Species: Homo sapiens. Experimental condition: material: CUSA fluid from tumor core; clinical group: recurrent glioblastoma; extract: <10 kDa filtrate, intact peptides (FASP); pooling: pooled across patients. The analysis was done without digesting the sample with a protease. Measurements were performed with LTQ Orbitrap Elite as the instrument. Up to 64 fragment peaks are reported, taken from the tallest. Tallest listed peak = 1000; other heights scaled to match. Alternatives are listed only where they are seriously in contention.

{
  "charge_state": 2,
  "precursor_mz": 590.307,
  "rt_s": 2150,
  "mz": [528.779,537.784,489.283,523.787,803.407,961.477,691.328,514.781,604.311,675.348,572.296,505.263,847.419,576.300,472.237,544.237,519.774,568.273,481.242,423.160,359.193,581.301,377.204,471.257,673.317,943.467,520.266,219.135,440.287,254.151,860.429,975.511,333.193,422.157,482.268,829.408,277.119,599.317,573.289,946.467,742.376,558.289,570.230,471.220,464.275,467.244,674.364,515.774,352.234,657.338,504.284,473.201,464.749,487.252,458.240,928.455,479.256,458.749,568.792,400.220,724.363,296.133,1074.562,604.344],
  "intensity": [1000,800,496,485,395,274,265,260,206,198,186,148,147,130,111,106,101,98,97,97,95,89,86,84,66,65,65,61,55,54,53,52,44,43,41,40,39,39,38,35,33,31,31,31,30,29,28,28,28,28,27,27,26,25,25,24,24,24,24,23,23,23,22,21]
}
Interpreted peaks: 219.135 [y_2+]; 377.204 [y_4+]; 505.263 [y_5+]; 576.300 [y_6+]; 691.328 [y_7+]; 847.419 [y_9+]; 975.511 [y_10+]; 333.193 [b_3+]; 489.283 [b_5+]; 604.311 [b_6+]; 675.348 [b_7+]; 803.407 [b_8+]; 860.429 [b_9+]; 961.477 [b_10+]; 481.242 [b_10++]; 1074.562 [b_11+]; 537.784 [b_11++]; 359.193 [y_4-H2O+]; 487.252 [y_5-H2O+]; 558.289 [y_6-H2O+]; 673.317 [y_7-H2O+]; 829.408 [y_9-H2O+]; 479.256 [y_10-H2O++]; 657.338 [b_7-H2O+]; 943.467 [b_10-H2O+]; 472.237 [b_10-H2O++]; 528.779 [b_11-H2O++]; 581.301 [precursor-H2O++]; 400.220 [int KGVD]
Match: GFKGVDAQGTLS
Probability correct: 0.99
Modified residues: none
Elemental formula: C51H82N14O18
Monoisotopic mass: 1178.5932 Da
Intensity explained: 69%
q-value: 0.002
From protein: Myelin basic protein (MBP, P02686)
Position in protein: 274-285
Species: Homo sapiens
Residues whose order the peaks leave open: G1-F2, G4-V5